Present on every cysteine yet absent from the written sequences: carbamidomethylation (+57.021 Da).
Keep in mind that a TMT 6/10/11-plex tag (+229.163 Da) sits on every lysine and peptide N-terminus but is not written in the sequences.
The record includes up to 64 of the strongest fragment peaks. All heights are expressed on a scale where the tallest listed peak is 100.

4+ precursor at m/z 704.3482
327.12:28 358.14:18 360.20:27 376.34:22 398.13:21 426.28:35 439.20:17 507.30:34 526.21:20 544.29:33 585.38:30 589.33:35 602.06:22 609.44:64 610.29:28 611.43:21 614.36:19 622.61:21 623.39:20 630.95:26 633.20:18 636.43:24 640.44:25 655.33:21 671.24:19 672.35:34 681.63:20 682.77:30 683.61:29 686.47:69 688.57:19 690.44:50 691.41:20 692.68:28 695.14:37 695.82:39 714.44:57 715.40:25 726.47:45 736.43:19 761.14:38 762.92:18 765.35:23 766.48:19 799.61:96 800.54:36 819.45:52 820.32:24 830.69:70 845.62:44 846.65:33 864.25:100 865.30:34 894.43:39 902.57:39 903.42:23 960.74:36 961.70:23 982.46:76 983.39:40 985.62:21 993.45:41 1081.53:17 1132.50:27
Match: LLEEMDQEFGVSTLVEEEFGQR
Posterior probability: 99%
Formula: C120[13C]4H193N28[15N]O43S
Mass error: +0.2 ppm
Bond coverage: 12 of 21
Organism: Homo sapiens
Neutral mass: 2813.364 Da
Stretches of unproven order: L1-E3, D6-Q7, F9-V11, S12-L14, G20-R22
Fragment matches: 360.20 y3, 507.30 y4, 585.38 b3, 636.43 y5, 688.57 y12-18^2, 714.44 b4, 715.40 b4 M+1, 761.14 b11^2, 765.35 y6, 799.61 y14^2, 845.62 b5, 864.25 y15^2, 894.43 y7, 902.57 b14-18^2, 985.62 y17^2, 993.45 y8

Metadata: The biological source of the sample is Homo sapiens. On-bead tryptic digestion of proximity-labeled proteins, TMT 11-plex labeling, high-pH reversed-phase fractionation into eight fractions; nanoLC C18 50 cm, Orbitrap Fusion with multinotch SPS-MS3 quantitation. Protein cleavage by trypsin. Tandem mass spectra were obtained on Orbitrap Fusion by means of CID fragmentation. Fragment m/z values are accurate only to about 0.5.